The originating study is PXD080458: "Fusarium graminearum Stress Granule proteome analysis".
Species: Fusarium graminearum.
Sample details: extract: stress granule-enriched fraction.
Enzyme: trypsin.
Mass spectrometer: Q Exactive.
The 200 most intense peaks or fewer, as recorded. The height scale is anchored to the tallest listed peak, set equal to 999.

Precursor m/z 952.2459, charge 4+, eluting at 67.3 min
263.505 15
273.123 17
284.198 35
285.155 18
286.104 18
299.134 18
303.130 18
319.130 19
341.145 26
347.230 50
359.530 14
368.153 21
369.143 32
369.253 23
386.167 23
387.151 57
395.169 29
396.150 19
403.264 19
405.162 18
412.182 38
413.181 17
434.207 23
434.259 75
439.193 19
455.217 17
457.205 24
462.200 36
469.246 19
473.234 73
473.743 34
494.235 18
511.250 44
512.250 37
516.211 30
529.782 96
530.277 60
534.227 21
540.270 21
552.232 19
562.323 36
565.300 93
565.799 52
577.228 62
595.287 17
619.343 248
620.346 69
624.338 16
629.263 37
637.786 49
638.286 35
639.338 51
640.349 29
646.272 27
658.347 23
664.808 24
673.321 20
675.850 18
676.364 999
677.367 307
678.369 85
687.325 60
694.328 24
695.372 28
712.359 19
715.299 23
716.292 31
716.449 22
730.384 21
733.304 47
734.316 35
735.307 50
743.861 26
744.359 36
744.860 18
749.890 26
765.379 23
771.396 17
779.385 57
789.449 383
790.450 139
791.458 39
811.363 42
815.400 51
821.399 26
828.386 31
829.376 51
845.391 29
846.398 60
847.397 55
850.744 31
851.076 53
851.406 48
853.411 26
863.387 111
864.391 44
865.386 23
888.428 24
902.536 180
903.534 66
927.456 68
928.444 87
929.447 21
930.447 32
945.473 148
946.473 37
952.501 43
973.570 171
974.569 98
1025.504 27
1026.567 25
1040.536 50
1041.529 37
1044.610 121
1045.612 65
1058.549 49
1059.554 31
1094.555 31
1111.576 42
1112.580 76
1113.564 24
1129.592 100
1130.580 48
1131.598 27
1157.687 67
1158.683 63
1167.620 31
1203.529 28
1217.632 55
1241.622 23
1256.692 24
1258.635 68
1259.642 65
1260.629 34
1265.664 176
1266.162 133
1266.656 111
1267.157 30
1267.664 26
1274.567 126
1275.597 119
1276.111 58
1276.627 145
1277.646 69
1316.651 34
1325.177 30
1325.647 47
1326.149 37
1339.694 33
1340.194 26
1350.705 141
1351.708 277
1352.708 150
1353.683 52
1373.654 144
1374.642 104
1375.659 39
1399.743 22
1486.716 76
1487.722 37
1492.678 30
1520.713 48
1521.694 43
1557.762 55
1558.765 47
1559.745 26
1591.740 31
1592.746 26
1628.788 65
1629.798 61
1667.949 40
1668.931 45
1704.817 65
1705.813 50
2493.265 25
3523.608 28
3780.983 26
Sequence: TNSTAGNSIVIAFPGSGYDSAKPENAVLAALLGGQSTVK
Estimated confidence: 0.99
Also possible: -
Modifications: none
Molecular formula: C166H269N45O57
Precursor error: +0.3 ppm
Matched intensity: 55%
Bonds covered: 20 of 38
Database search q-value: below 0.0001
Protein match: Cytochrome b-c1 complex subunit 2, mitochondrial (FUG_LOCUS541983, A0A2H3HBS9)
Organism: Gibberella zeae
Order not shown by the fragments: T1-S3, T4-N7, P14-K22, P23-A26, T37-K39
Marked peaks:
y7: 676.364
y8: 789.449
y7 M+1: 677.367
y6: 619.343
y9: 902.536
y26^2: 1265.664
y10: 973.570
b10: 945.473
y8 M+1: 790.450
y26^2 M+1: 1266.162
y11: 1044.610
b26^2: 1275.597
y26^2 M+2: 1266.656
b12: 1129.592
y10 M+1: 974.569
b10-17: 928.444
y7 M+2: 678.369
b12-17: 1112.580
y4: 434.259
y6 M+1: 620.346
b10-18: 927.456
b13-18: 1258.635
y12: 1157.687
y9 M+1: 903.534
y11 M+1: 1045.612
b13-18 M+1: 1259.642
y12 M+1: 1158.683
internal PGSGYD: 577.228
b9: 846.398
b4-17: 387.151
b9 M+1: 847.397
b17-17: 1557.762
b9-17: 829.376
y3: 347.230
b11-18: 1040.536
b11: 1058.549
b17-17 M+1: 1558.765
b8: 733.304
internal PENAV: 511.250
b12-18: 1111.576
y17: 1667.949
y8 M+2: 791.458
internal PENA: 412.182
b7-17: 629.263
b10 M+1: 946.473
internal PGSGY: 462.200
y5: 562.323
internal VIA: 284.198
b27-17^2: 1316.651
b9-18: 828.386
b11 M+1: 1059.554
b8-17: 716.292
y26^2 M+3: 1267.157
b7: 646.272
internal PEN: 341.145
y21-17^2: 1026.567
b5-18: 457.205
internal LAAL: 369.253
y7-18: 658.347
b8-18: 715.299
b4-18: 386.167
b10-17 M+1: 929.447
internal PGSG: 299.134
internal NAV: 285.155
b3-17: 286.104
b3: 303.130
internal PENA M+1: 413.181
internal GQS: 273.123
internal PENAVL: 624.338